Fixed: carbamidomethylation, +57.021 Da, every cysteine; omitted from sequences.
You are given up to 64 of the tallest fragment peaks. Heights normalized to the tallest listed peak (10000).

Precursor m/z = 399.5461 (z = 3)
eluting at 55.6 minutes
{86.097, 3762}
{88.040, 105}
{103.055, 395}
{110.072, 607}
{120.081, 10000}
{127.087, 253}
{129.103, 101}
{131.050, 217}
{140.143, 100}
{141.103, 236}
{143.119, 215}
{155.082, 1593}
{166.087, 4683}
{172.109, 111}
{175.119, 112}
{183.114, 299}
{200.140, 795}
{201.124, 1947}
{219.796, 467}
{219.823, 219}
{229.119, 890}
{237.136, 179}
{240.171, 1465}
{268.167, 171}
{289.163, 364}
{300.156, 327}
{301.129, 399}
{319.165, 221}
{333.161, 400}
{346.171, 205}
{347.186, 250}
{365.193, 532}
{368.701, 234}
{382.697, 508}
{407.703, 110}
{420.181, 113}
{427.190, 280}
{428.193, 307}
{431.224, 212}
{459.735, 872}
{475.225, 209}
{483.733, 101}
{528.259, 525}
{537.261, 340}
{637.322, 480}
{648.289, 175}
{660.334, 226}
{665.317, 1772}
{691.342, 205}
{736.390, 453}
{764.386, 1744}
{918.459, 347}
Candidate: NLHYHVPGIF
Reliability: very high
Close rivals: none
Calculated monoisotopic mass: 1195.6138 Da
Error: +2.2 ppm
Matched intensity: 76%
Cleavages seen: 7 of 9
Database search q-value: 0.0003
From protein: Stretchin-Mlck, isoform R (Strn-Mlck, A1ZA73)
Measured neutral mass: 1195.616 Da
Specificity: one end was not made by the enzyme
Peak assignments: imm L/I at 86.097, imm H at 110.072, imm F at 120.081, int PG-CO at 127.087, int PG at 155.082, y1 at 166.087, a2 at 200.140, int HV at 237.136, int PGI at 268.167, int HY at 301.129, b5²⁺ at 333.161, b3-H2O at 347.186, b3 at 365.193, b6²⁺ at 382.697, b7²⁺ at 431.224, b8²⁺ at 459.735, b4 at 528.259, int HYHV at 537.261, a5 at 637.322, b5-NH3 at 648.289, b5 at 665.317, a6 at 736.390, b6 at 764.386, b8 at 918.459

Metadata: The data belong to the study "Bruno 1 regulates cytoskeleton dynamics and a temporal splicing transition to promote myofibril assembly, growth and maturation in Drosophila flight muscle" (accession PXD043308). Source species: Drosophila melanogaster. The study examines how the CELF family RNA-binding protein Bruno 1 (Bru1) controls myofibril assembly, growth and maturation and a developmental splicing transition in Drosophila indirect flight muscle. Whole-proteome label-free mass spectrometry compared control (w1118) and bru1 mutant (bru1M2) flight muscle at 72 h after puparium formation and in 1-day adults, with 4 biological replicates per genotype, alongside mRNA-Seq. The sample: material: flight muscle. Enzyme: trypsin. Spectra were recorded on Q Exactive HF using HCD fragmentation.